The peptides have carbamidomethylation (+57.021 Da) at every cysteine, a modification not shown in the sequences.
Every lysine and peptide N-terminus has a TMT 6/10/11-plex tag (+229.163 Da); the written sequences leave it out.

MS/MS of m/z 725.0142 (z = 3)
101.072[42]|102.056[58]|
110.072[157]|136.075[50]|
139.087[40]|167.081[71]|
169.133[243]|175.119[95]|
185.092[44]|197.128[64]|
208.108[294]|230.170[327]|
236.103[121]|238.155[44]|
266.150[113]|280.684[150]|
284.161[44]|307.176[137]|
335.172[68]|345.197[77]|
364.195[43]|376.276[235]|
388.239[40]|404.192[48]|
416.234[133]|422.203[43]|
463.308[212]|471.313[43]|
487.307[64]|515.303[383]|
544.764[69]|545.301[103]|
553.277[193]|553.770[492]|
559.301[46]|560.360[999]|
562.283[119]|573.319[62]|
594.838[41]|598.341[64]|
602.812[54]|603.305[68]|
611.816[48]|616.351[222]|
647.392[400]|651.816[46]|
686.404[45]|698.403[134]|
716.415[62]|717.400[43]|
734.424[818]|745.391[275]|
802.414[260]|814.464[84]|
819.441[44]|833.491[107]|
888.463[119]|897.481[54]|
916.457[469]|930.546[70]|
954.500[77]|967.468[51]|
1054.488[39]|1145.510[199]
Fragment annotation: 102.056 is imm(E) | 167.081 is internal SP-H2O | 169.133 is internal PV-CO | 185.092 is internal SP | 197.128 is internal PV | 230.170 is cleaved tag | 266.150 is internal PVS-H2O | 280.684 is y3++ | 284.161 is internal PVS | 345.197 is b1 | 376.276 is y1 | 388.239 is a2 | 416.234 is b2 | 463.308 is y2 | 487.307 is a3 | 515.303 is b3 | 560.360 is y3 | 598.341 is b4-H2O | 616.351 is b4 | 647.392 is y4 | 716.415 is y5-H2O | 717.400 is y5-NH3 | 734.424 is y5 | 745.391 is b5 | 802.414 is b6 | 833.491 is y6 | 888.463 is a7 | 916.457 is b7 | 930.546 is y7 | 1145.510 is b9-H3PO4
Likeliest peptide: DAVTEGNCS[Phospho]PVSSPSK
Certainty: 0.99
Other contenders: n/a
PTMs: phosphorylation on S9
Monoisotopic mass: 2172.0176 Da
Error: +1.5 ppm
Share of listed intensity explained: 67%
Bond coverage: 14 of 15
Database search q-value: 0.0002

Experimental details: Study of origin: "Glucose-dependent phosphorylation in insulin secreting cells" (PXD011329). This sample is of Rattus norvegicus origin. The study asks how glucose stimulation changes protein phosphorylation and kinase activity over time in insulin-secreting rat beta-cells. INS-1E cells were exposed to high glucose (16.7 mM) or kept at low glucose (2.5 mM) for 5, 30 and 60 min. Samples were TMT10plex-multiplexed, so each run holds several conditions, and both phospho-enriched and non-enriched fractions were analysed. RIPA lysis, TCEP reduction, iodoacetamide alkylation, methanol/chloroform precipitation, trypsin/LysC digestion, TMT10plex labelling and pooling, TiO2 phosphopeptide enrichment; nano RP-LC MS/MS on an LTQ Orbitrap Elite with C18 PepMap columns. Protease used: trypsin. Instrument = LTQ Orbitrap Elite.